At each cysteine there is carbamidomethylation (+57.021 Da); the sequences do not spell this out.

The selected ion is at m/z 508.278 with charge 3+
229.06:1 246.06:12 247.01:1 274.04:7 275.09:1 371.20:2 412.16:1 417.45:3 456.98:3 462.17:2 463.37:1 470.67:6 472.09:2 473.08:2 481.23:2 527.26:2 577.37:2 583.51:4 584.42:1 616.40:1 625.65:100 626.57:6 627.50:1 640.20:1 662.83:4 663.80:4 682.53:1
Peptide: CLPEGHFVLVVPR [99%]
Modifications: only the fixed ones
Molecular formula: C70H111N19O17S
Share of listed intensity explained: 77%
Bonds covered: 2 of 12
Precursor neutral mass: 1521.812 Da
Order taken from the database: C1-L2, P3-V8, L9-R13
Peak assignments:
583.51 y5
625.65 y11²⁺
417.45 y11³⁺
274.04 b2 +CL
470.67 b8²⁺
246.06 a2
584.42 y5 iso1

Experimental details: Organism of origin: Gallus gallus. The study asks how the proteome of the hen egg vitelline membrane changes during 28 days of egg storage at 4 °C and at 20 °C. Membranes from freshly laid eggs and from stored eggs were pooled (six pools of four eggs per condition) and analysed by label-free GeLC-MS/MS in technical triplicate. Sample conditions: strain: Lohmann Tradition laying hens; material: egg vitelline membrane; time: 28 days storage; treatment: storage at 20 °C. The proteins were cleaved with trypsin. The mass spectrometer was LTQ Orbitrap Velos. Fragment masses are of low resolution, good to about 0.5 m/z.